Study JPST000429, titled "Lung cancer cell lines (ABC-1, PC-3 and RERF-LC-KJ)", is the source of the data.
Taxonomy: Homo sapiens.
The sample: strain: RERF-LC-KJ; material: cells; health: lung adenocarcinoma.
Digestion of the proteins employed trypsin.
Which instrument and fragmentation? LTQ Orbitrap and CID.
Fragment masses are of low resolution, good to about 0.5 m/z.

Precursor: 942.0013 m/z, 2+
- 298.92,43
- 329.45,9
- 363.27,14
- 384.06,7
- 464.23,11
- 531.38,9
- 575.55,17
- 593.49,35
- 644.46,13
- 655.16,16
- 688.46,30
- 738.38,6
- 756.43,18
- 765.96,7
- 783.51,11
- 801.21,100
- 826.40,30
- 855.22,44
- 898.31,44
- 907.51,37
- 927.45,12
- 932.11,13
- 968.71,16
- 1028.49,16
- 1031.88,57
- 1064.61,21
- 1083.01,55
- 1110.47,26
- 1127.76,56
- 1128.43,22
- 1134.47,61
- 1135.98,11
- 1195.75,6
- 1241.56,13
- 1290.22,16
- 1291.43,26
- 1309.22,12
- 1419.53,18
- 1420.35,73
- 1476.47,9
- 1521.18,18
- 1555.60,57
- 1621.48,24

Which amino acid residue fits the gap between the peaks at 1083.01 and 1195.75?
Spacing 112.74 -> leucine or isoleucine (L/I), residue mass 113.08.

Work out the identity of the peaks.
ion	m/z
y3 +TDK	363.27
y4 +T	464.23
y5 +E	593.49
y6 +Y	756.43
y7 +V	855.22
y8 +L	968.71
y9 +N	1083.01
y10 +L	1195.75
y11²⁺ +L	655.16
b3 +AEQ	329.45
b5 +FV	575.55
b6 +L	688.46
b9 +LNL	1028.49
b10 +V	1127.76
y6-H2O	738.38
y9-H2O	1064.61
b7-H2O	783.51

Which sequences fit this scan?
AEQFVLLNLVYETTDK [very high, 99%]

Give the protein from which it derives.
Anterior gradient protein 2 homolog (AGR2, O95994), residues 101 to 116.